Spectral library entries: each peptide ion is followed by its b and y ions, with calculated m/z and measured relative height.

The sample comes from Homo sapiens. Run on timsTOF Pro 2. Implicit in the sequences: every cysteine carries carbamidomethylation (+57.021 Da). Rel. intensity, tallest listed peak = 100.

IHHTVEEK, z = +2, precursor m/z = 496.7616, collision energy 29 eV
251.150 : 100 <b2>
276.155 : 78 <y2>
388.209 : 72 <b3>
405.198 : 85 <y3>
489.257 : 67 <b4>
504.266 : 15 <y4>
588.325 : 19 <b5>
605.314 : 54 <y5>
717.368 : 15 <b6>
742.373 : 85 <y6>
846.410 : 15 <b7>
879.432 : 37 <y7>

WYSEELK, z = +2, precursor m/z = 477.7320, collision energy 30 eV
260.197 : 100 <y2>
350.150 : 33 <b2>
389.239 : 20 <y3>
518.282 : 43 <y4>
605.314 : 96 <y5>
768.377 : 54 <y6>

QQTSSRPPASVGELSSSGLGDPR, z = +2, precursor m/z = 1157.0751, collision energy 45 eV
688.337 : 100 <b6>
788.390 : 84 <y8>
875.422 : 59 <y9>
1040.512 : 59 <b10>
1273.638 : 48 <y13>

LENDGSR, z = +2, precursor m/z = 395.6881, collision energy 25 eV
243.134 : 38 <b2>
319.172 : 63 <y3>
357.177 : 12 <b3>
434.199 : 38 <y4>
529.225 : 50 <b5>
548.242 : 100 <y5>
677.285 : 53 <y6>